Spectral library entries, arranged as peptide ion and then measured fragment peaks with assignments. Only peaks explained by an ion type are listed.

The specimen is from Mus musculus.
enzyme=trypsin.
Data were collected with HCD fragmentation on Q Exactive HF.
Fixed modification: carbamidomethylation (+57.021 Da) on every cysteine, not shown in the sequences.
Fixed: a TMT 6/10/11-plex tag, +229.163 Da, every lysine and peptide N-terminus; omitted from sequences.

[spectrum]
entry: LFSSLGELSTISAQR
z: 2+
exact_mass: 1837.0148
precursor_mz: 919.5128
120.081:52 "Imm-F"
158.093:67 "y1-NH3"
159.077:43 "int SA"
175.119:292 "y1"
187.071:66 "int GE"
200.103:41 "int AQ"
201.124:35 "int SL"
230.170:999 "whole tag"
269.124:55 "int SAQ-H2O"
286.151:100 "y2-NH3"
287.135:24 "int SAQ"
300.155:60 "int LGE"
303.178:35 "y2"
315.259:322 "a1"
343.254:363 "b1"
357.188:40 "y3-NH3"
374.215:52 "y3"
387.188:35 "int SLGE"
444.220:39 "y4-NH3"
461.247:86 "y4"
462.328:73 "a2"
490.323:176 "b2"
549.360:42 "a3"
574.331:60 "y5"
577.355:165 "b3"
636.392:74 "a4"
646.377:61 "b4-H2O"
664.387:175 "b4"
675.379:26 "y6"
749.477:39 "a5"
762.410:48 "y7"
777.472:88 "b5"
834.493:128 "b6"
875.494:121 "y8"
935.542:47 "a7"
963.536:231 "b7"
1061.559:98 "y10"
1076.619:78 "b8"
1145.640:39 "b9-H2O"
1163.652:35 "b9"
1174.643:49 "y11"
1246.689:32 "b10-H2O"
1261.675:58 "y12"
1348.706:84 "y13"
1495.774:127 "y14"
Assignment confidence: confident

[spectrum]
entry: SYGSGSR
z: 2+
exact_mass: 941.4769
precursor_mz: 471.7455
136.076:428 "Imm-Y"
145.061:81 "int GS"
158.092:997 "y1-NH3"
175.119:999 "y1"
221.092:53 "int YG"
230.170:859 "whole tag"
245.125:241 "y2-NH3"
289.115:69 "int GSGS"
289.207:189 "a1"
290.113:49 "int YGS-H2O"
302.146:263 "y3-NH3"
308.124:152 "int YGS"
317.201:394 "b1"
319.172:56 "y3"
389.178:147 "y4-NH3"
406.203:64 "y4"
446.199:170 "y5-NH3"
452.272:80 "a2"
463.226:244 "y5"
480.265:268 "b2"
537.288:418 "b3"
596.325:282 "a4"
606.310:91 "b4-H2O"
609.262:78 "y6-NH3"
624.320:433 "b4"
626.289:225 "y6"
653.344:78 "a5"
681.341:475 "b5"
Assignment confidence: confident

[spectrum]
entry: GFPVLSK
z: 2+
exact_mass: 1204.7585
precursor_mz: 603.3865
120.081:174 "Imm-F"
230.171:999 "whole tag"
259.197:109 "a1"
287.192:487 "b1"
310.212:33 "int PVL"
376.275:190 "y1"
406.265:495 "a2"
434.260:294 "b2"
463.308:206 "y2"
531.314:47 "b3"
576.393:276 "y3"
630.381:181 "b4"
675.459:48 "y4"
715.471:41 "a5"
743.464:44 "b5"
772.514:296 "y5"
Assignment confidence: confident

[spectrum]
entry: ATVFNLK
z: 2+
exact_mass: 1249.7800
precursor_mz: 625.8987
120.081:84 "Imm-F"
230.171:999 "whole tag"
262.119:44 "int FN"
273.212:188 "a1"
301.207:315 "b1"
361.187:28 "int VFN"
374.261:109 "a2"
376.275:368 "y1"
384.244:36 "b2-H2O"
402.255:333 "b2"
473.329:173 "a3"
483.314:27 "b3-H2O"
489.360:147 "y2"
501.324:229 "b3"
603.403:154 "y3"
648.390:152 "b4"
750.472:159 "y4"
762.435:216 "b5"
847.524:30 "a6"
849.539:22 "y5"
875.519:43 "b6"
950.588:39 "y6"
Assignment confidence: confident